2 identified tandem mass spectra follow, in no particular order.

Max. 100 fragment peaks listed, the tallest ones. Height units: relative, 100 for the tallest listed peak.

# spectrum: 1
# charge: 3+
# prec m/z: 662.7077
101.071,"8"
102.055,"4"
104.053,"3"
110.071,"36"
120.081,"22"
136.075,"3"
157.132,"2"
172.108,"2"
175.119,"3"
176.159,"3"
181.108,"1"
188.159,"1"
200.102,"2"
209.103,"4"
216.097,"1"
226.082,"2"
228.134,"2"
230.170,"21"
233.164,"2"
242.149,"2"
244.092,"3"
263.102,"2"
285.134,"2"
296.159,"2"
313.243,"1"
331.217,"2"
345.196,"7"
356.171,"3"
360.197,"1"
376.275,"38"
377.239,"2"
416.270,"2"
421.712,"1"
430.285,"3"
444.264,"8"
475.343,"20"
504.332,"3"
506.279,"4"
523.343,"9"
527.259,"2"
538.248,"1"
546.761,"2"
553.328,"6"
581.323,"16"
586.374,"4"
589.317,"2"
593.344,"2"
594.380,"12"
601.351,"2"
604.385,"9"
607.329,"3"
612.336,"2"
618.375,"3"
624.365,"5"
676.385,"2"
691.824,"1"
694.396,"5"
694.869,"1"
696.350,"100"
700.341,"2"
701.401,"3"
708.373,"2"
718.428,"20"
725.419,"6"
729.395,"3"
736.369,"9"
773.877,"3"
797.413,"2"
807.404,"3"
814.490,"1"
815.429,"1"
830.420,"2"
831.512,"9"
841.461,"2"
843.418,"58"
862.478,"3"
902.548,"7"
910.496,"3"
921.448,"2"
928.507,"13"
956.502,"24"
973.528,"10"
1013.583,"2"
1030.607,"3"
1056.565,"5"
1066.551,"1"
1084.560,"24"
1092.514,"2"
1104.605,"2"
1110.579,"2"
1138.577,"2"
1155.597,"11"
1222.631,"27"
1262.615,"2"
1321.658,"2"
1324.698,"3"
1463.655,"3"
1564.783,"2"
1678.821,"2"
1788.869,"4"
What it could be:
1. [+229.1629]-DVHDFLQALNEVK[+229.1629] - 0.99
Formula: C84[13C]8H146N20[15N]2O26; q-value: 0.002; Protein's organism: Nematostella vectensis; Measured neutral mass: 1985.101 Da
Identified fragments: 101.071 (immonium Q) | 102.055 (immonium E) | 110.071 (immonium H) | 120.081 (immonium F) | 172.108 (internal QA-CO) | 200.102 (internal QA) | 216.097 (internal NE-CO) | 226.082 (internal NE-H2O) | 228.134 (internal LN) | 230.170 (intact tag) | 242.149 (internal LQ) | 244.092 (internal NE) | 263.102 (internal DF) | 345.196 (b1+) | 376.275 (y1+) | 416.270 (a2+) | 444.264 (b2+) | 475.343 (y2+) | 553.328 (a3+) | 581.323 (b3+) | 586.374 (y3-H2O+) | 604.385 (y3+) | 694.396 (y10-H2O++) | 696.350 (b4+) | 701.401 (y4-NH3+) | 718.428 (y4+) | 797.413 (b12-NH3++) | 814.490 (y5-NH3+) | 831.512 (y5+) | 843.418 (b5+) | 902.548 (y6+) | 928.507 (a6+) | 956.502 (b6+) | 1013.583 (y7-NH3+) | 1030.607 (y7+) | 1056.565 (a7+) | 1066.551 (b7-H2O+) | 1084.560 (b7+) | 1138.577 (b8-NH3+) | 1155.597 (b8+)

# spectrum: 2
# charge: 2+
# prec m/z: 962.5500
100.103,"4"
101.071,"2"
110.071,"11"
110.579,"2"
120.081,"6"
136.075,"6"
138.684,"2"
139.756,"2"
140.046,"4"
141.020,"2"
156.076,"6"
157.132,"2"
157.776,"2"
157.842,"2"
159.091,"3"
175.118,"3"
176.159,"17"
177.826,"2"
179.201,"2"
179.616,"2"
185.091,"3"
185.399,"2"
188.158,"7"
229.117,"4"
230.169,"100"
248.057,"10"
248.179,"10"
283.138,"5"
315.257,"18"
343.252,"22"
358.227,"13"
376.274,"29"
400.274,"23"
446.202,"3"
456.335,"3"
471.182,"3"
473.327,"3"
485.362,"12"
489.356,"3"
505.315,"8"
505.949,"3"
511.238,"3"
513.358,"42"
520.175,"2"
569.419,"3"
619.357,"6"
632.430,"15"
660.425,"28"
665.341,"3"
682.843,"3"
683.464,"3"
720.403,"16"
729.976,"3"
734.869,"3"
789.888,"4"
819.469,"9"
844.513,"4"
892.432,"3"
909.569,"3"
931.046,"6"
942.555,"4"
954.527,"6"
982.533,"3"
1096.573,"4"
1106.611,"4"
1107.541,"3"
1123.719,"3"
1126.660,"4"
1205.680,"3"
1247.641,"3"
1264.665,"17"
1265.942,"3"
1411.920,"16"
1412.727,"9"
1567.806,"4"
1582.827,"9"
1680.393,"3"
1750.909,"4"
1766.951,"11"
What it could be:
1. [+229.1629]-IGLFPANYVTNEK[+229.1629] - 0.99
Formula: C84[13C]8H144N18[15N]2O24; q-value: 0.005; Protein's organism: Nematostella vectensis; Measured neutral mass: 1923.085 Da
Identified fragments: 120.081 (immonium F) | 136.075 (immonium Y) | 230.169 (intact tag) | 283.138 (internal PAN) | 315.257 (a1+) | 343.252 (b1+) | 376.274 (y1+) | 400.274 (b2+) | 446.202 (internal PANY) | 485.362 (a3+) | 505.315 (y2+) | 513.358 (b3+) | 619.357 (y3+) | 632.430 (a4+) | 660.425 (b4+) | 720.403 (y4+) | 819.469 (y5+) | 942.555 (b7+) | 982.533 (y6+) | 1096.573 (y7+) | 1247.641 (y9-NH3+) | 1264.665 (y9+)

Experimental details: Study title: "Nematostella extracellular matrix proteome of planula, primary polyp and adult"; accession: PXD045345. Sample origin: Nematostella vectensis. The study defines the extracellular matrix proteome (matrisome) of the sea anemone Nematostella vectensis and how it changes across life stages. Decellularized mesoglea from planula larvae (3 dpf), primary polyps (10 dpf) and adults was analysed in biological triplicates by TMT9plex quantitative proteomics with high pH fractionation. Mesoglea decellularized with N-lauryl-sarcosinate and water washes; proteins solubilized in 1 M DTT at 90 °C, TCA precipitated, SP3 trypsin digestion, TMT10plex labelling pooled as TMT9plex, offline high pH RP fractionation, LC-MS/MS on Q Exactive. Cleavage enzyme: trypsin. Recorded on Q Exactive.